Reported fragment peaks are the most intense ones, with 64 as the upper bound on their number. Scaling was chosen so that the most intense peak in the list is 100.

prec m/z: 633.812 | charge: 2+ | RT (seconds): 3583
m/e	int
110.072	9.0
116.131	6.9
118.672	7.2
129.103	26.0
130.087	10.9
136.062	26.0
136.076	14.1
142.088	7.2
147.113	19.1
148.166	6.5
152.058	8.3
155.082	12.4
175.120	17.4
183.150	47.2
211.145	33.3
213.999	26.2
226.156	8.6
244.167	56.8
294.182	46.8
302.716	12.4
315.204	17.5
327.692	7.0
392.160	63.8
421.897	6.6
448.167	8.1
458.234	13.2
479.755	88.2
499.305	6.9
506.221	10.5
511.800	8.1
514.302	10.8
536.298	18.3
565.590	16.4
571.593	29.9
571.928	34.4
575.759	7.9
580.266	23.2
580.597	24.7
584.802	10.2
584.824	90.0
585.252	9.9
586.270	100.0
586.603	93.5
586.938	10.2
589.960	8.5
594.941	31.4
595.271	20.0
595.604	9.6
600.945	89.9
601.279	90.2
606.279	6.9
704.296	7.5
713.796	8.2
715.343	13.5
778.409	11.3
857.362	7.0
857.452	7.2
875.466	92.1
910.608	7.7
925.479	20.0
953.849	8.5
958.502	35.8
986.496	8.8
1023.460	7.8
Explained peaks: y8 = 875.47; precursor-H3PO4++ = 584.82; y9-H3PO4++ = 479.76; b3 = 392.16; y2 = 244.17; a2 = 183.15; b3-H3PO4 = 294.18; y9-H3PO4 = 958.50; b2 = 211.15; y1-H2O = 129.10; b9-H3PO4 = 925.48; y1 = 147.11; y10-H3PO4++ = 536.30; y3 = 315.20; immonium Y = 136.08; y7 = 778.41; y1-NH3 = 130.09; y5 = 514.30; y2-H2O = 226.16; b9 = 1023.46; y8-H2O = 857.45
First choice: PLT[+79.9663]PTYAQAPK
Posterior probability: 99%
Lower-ranked matches: none found
Monoisotopic mass: 1265.6057 Da
Cleavages seen: 7 of 10
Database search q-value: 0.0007
From protein: Actin-binding LIM protein 1 (ABLIM1, O14639)
Protein positions: 500-510
Measured neutral mass: 1265.609 Da

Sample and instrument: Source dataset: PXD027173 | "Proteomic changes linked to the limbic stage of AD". The analysed material came from Homo sapiens. Sample details: material: brain tissue, perirhinal cortex; clinical group: Alzheimer's disease (Braak stage III-IV); extract: Fe(III)-IMAC phosphopeptide enrichment. Cleavage enzyme: trypsin. How were the spectra acquired? On Q Exactive HF, using HCD.